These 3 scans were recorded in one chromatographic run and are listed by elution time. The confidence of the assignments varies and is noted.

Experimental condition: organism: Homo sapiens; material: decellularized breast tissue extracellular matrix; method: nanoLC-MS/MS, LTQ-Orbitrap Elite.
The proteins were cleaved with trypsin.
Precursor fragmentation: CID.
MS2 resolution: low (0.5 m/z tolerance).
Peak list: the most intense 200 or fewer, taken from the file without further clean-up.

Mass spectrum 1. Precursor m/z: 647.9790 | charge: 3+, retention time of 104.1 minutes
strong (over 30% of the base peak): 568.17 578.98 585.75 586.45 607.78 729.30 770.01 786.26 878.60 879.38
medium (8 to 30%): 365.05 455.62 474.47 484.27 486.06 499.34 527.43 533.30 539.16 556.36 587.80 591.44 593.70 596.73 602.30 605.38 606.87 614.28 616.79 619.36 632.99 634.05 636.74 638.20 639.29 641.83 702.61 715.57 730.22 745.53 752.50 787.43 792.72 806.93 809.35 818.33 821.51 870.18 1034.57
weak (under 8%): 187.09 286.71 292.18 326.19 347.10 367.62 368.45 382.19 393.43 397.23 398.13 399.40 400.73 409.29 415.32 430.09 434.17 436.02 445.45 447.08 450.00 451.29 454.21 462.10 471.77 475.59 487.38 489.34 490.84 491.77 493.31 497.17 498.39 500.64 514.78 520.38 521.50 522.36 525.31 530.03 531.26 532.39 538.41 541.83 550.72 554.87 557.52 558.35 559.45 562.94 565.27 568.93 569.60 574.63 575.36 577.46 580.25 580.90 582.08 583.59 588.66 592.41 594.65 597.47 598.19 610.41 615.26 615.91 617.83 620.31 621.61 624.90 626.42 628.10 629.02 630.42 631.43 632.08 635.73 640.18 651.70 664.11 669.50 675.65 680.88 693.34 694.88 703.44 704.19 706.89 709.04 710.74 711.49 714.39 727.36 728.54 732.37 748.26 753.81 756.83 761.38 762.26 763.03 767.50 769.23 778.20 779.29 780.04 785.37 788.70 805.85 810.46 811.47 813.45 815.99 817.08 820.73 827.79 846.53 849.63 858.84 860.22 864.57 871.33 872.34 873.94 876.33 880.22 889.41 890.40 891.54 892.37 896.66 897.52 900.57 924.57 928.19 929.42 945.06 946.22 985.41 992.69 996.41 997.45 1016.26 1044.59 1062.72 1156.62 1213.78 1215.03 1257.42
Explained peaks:
586.45 → y_18³⁺
607.78 → b_13²⁺
878.60 → y_18²⁺
578.98 → b_12²⁺
786.26 → y_8
729.30 → y_7
591.44 → y_12²⁺
527.43 → y_11²⁺
787.43 → y_8 isotope
870.18 → b_18²⁺ or y_18-NH3²⁺
365.05 → y_7²⁺
730.22 → y_7 isotope
614.28 → y_6-H2O
761.38 → b_8
462.10 → y_4
996.41 → y_10
454.21 → b_5
1156.62 → b_12
Top candidate: GEP(ox)GPHGIQGPIGPP(ox)GEEGK - more likely than not, 70%
Precursor neutral mass: 1940.915 Da

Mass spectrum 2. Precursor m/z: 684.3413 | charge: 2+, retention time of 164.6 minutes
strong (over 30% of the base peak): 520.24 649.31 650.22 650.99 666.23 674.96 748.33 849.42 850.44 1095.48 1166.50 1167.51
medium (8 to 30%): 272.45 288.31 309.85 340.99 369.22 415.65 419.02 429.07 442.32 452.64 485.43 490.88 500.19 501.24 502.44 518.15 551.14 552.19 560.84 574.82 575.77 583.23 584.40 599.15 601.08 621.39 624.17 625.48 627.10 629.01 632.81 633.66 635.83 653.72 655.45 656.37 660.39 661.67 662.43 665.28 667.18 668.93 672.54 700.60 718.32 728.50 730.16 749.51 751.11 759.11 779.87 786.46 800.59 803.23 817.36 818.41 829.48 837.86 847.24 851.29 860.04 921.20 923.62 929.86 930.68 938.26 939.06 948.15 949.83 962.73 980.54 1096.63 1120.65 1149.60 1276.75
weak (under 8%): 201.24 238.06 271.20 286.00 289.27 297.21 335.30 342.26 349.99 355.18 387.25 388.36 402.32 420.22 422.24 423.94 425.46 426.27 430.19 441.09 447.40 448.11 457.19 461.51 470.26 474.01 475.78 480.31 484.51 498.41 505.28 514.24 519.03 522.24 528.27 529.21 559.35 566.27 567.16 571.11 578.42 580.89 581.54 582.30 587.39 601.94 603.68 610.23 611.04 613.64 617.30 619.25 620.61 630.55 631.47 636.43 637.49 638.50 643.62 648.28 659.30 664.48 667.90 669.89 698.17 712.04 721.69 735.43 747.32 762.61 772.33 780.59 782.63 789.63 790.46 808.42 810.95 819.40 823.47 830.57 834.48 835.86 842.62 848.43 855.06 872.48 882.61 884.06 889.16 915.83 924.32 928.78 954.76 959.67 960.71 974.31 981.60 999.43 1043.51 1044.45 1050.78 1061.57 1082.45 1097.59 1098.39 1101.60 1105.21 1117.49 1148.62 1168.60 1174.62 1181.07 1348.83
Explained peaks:
674.96 → prec-H2O²⁺
1166.50 → y_10
649.31 → y_5
849.42 → y_7
1167.51 → y_10 isotope
520.24 → y_4
1095.48 → y_9
748.33 → y_6
850.44 → y_7 isotope
980.54 → y_8
749.51 → y_6 isotope
500.19 → b_5-H2O
490.88 → y_8²⁺
1096.63 → y_9 isotope
718.32 → b_7
518.15 → b_5
369.22 → b_4-H2O
288.31 → y_2
501.24 → b_5-H2O isotope
387.25 → b_4
619.25 → b_6
981.60 → y_8 isotope
Top candidate: TVADMTVETMLR selected as M+1 - almost certain, 99%
Elemental formula: C56H99N15O20S2
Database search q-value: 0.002
Precursor neutral mass: 1366.668 Da (M+1 peak)

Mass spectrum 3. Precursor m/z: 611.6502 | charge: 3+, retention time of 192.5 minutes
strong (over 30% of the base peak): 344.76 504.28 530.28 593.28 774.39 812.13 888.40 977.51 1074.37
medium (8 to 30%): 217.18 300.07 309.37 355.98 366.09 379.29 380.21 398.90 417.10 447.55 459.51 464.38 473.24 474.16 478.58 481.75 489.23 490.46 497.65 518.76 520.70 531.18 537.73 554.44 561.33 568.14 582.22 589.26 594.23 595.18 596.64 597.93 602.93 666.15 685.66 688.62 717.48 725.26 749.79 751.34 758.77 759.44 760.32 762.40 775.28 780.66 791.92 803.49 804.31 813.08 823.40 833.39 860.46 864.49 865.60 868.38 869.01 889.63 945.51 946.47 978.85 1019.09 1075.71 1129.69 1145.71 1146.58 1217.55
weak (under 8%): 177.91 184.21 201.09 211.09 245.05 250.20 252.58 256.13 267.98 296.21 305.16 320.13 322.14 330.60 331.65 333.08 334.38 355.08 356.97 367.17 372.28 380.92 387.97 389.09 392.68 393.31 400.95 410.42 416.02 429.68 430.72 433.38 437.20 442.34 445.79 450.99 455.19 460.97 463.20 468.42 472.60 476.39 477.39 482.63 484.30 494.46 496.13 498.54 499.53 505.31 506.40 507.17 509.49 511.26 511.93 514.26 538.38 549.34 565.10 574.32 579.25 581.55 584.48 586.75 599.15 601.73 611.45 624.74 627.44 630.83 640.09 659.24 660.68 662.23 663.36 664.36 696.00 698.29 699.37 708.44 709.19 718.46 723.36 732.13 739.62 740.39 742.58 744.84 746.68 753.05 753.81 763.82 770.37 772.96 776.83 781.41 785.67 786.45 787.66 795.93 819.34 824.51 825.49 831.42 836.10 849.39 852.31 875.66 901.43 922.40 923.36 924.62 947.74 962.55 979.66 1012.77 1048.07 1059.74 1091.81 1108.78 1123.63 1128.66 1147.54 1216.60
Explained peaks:
812.13 → y_14²⁺
774.39 → y_6
888.40 → y_7
504.28 → b_5
344.76 → b_7²⁺
593.28 → y_5-H2O
530.28 → b_10²⁺
1074.37 → y_8
759.44 → b_8
309.37 → b_6²⁺
473.24 → b_9²⁺
945.51 → b_9
760.32 → b_8 isotope
602.93 → b_11-H2O²⁺
775.28 → y_6 isotope
380.21 → b_8²⁺
751.34 → b_13²⁺
868.38 → y_15²⁺
464.38 → y_4 or b_9-H2O²⁺
685.66 → b_12²⁺
946.47 → b_9 isotope
762.40 → y_13²⁺
537.73 → y_8²⁺
211.09 → b_2
505.31 → b_5 isotope
1216.60 → y_10
Top candidate: PLVGHLAAWNYFMSVK - almost certain, 99%
Elemental formula: C88H129N21O20S
Mass error: -8.5 ppm
Precursor neutral mass: 1831.929 Da